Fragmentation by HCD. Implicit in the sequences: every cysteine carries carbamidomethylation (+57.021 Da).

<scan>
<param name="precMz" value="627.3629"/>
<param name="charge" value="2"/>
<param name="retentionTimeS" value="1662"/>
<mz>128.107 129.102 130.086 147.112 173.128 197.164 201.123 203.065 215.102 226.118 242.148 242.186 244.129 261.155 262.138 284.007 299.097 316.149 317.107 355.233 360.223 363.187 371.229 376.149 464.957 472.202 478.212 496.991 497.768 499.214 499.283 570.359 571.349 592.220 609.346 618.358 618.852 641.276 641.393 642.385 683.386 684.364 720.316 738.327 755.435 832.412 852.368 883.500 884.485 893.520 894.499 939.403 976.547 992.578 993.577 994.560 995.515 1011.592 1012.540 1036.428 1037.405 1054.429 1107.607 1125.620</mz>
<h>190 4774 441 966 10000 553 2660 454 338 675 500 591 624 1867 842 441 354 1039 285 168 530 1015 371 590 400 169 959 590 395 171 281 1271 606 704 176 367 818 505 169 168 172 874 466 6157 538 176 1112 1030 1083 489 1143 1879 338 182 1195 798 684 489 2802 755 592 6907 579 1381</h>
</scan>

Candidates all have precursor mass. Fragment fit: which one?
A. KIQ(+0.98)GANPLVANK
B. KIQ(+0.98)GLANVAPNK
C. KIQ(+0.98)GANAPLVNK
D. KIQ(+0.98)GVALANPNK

The answer is KIQ(+0.98)GANAPLVNK, option C. b and y ions that find a matching peak: 12 for A, 9 for B, 16 for C and 9 for D.

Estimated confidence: confident, 99%
Annotated peaks: y1-H2O 129.102, y1-NH3 130.086, y1 147.112, b2 242.186, y2-NH3 244.129, y2 261.155, y3 360.223, b3 371.229, b5 499.283, y5 570.359, parent-H2O^2+ 618.358, parent-NH3^2+ 618.852, y6 641.393, b7 684.364, y7 755.435, y9 883.500, b9 894.499, b10-NH3 976.547, b10 993.577, y10-NH3 995.515, y10 1012.540, b11 1107.607, y11 1125.620